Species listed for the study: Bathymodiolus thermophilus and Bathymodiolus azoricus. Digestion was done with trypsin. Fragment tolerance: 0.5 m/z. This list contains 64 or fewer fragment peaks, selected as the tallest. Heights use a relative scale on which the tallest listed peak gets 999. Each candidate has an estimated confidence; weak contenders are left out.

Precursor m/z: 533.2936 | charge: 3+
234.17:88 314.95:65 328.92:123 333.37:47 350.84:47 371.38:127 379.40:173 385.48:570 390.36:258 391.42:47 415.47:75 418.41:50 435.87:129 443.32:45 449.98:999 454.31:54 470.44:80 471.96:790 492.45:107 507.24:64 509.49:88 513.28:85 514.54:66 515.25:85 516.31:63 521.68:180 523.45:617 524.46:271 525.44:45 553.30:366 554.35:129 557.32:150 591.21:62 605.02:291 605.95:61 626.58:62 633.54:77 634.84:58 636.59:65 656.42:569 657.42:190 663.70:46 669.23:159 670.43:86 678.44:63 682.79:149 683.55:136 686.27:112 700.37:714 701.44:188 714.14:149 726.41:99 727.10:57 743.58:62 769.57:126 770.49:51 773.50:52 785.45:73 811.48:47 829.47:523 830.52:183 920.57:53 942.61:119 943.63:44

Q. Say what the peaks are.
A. y(2) +SK = 234.17; y(3) +V = 333.37; y(4) +G = 390.36; y(5) +Y = 553.30; y(6) +F = 700.37; y(6)^2 = 350.84; y(7) +E = 829.47; y(7)^2 = 415.47; y(8) +L = 942.61; y(8)^2 = 471.96; y(9)^2 +V = 521.68; b(5) = 557.32; b(6) +V = 656.42; b(6)^2 = 328.92; b(7) +L = 769.57; b(7)^2 = 385.48; b(8)^2 +E = 449.98; b(9)^2 +F = 523.45; b(10)^2 +Y = 605.02; b(11)^2 +G = 633.54; b(12)^2 +V = 682.79; y(7)-18 = 811.48; b(13)^2 or y(13)^2 = 726.41; y(4) iso1 = 391.42; y(5) iso1 = 554.35; b(6) iso1 = 657.42; y(6) iso1 = 701.44; b(7) iso1 = 770.49; y(7) iso1 = 830.52; y(8) iso1 = 943.63

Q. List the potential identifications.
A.
1. M(ox)KIPAVLEFYGVSK - 99%

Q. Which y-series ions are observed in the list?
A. y2, y3, y4, y5, y6, y7, y8 and y9.

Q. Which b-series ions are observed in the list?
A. b5, b6, b7, b8, b9, b10, b11 and b12.

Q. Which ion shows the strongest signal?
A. The peak at m/z 449.98 is b(8)^2: the first 8 residues (MKIPAVLE), charge 2+.